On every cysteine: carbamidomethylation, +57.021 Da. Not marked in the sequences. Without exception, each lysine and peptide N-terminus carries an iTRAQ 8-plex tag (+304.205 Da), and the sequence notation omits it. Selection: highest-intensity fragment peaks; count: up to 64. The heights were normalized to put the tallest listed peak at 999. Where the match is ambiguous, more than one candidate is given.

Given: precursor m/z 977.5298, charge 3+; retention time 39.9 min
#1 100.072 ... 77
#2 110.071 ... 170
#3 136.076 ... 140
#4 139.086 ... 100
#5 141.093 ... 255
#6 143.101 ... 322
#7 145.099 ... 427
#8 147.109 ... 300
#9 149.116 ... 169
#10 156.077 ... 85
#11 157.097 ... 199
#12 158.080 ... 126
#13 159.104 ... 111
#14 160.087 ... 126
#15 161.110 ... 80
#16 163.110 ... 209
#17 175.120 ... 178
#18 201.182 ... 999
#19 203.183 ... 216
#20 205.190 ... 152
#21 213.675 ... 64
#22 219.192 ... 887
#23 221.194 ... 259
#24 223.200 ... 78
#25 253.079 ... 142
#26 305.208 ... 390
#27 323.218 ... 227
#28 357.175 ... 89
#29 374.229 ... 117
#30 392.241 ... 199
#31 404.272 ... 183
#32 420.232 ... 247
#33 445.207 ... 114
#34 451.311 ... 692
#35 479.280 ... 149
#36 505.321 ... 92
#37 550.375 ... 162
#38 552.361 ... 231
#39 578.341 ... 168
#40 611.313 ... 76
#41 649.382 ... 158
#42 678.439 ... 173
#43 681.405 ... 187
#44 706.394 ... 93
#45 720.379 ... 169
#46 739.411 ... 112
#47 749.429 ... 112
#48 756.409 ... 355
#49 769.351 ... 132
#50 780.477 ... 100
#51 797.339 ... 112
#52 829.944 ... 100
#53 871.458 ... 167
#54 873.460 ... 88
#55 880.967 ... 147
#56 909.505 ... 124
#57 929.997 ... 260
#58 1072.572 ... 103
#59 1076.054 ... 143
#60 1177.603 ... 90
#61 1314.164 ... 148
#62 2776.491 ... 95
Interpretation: SSVAGKEEDFTVYEVETK
ID confidence: 0.99
Chemical formula: C109[13C]21H208N29[15N]3O43
Monoisotopic mass: 2929.5689 Da
Mass error: -0.4 ppm
Share of listed intensity explained: 31%
Backbone bonds with an ion: 13 of 17
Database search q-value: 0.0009
Taxon: Penaeus vannamei
Specificity: one end was not made by the enzyme
Fragment ions:
y1	451.311
whole tag	305.208
b9++	756.409
b12++	929.997
y2	552.361
b1	392.241
y3	681.405
b3	578.341
b11-H2O++	871.458
b4	649.382
b2	479.280
b14++	1076.054
imm. Y	136.076
y5	909.505
y6	1072.572
b10++	829.944
y4	780.477
b5	706.394

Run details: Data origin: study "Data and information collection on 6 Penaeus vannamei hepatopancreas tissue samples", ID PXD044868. The biological source of the sample is Penaeus vannamei. Sample details: material: hepatopancreas; treatment: white spot syndrome virus infection; time: 12 h post infection. Digest: trypsin. Run on Q Exactive HF.